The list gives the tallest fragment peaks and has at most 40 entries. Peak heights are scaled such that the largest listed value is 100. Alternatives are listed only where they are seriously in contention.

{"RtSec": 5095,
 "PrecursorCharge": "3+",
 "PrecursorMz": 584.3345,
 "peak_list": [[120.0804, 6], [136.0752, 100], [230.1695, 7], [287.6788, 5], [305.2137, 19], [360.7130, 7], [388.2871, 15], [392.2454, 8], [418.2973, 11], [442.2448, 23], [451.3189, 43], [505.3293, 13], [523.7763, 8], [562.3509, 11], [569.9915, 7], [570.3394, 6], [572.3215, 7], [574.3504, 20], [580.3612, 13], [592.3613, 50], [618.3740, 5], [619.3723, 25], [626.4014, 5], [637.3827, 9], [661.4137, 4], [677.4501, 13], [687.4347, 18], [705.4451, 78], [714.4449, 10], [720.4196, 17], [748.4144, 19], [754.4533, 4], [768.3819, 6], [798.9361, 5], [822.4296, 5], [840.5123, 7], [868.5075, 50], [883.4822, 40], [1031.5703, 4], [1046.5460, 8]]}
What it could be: unidentified
Precursor neutral mass: 1749.982 Da

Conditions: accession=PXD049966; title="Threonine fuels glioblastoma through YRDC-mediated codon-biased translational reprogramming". The sample material stems from Homo sapiens. Sample details: strain: GSC456; material: glioblastoma stem cells; health: glioblastoma; fraction: 04. For digestion, trypsin was used. Acquisition details: instrument Orbitrap Fusion Lumos, fragmentation HCD.